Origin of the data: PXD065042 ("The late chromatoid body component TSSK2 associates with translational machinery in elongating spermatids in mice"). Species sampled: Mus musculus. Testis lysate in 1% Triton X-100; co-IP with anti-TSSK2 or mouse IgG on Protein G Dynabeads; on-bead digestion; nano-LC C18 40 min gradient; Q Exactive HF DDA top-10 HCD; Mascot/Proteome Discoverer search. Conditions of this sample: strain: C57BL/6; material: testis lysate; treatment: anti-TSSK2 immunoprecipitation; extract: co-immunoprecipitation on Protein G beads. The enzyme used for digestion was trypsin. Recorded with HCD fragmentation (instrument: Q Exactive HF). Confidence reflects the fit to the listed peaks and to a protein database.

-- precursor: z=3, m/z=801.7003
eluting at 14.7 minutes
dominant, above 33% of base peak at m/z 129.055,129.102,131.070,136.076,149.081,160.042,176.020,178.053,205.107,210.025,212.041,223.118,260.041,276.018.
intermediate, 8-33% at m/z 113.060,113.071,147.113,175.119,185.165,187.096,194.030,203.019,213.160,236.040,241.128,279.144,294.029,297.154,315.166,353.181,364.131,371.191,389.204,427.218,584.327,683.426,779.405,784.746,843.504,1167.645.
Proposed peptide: MSYYC[Carbamidomethyl]SGNSDAPGSTAAPRPVSK
Est. probability: 60%
Alternatives: nothing close
Neutral mass: 2402.079 Da
Ion assignments: [(147.113, "y1"), (683.426, "y6"), (1167.645, "y12"), (584.327, "y12++"), (129.102, "y1-H2O"), (364.131, "b3-H2O"), (136.076, "immonium Y")]